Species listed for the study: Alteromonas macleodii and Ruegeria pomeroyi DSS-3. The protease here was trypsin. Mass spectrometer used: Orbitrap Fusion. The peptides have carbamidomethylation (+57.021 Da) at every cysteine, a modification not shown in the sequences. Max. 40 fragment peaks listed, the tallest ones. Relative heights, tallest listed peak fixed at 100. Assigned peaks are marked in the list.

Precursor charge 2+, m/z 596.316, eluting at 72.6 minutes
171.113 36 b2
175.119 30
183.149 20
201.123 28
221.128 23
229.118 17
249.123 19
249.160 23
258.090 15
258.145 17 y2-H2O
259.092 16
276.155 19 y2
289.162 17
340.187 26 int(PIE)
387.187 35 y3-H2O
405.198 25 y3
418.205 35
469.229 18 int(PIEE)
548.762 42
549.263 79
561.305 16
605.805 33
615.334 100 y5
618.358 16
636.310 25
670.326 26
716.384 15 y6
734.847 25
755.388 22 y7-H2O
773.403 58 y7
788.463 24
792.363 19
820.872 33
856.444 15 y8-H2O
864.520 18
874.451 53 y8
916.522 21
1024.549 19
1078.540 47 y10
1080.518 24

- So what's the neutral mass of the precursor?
  Multiplying (m/z − 1.00728) by 2 gives a neutral mass of 1190.617 Da.

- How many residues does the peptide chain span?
  Residue count: 11.

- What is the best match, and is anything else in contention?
  IGFTGTPIEEK, probability 0.99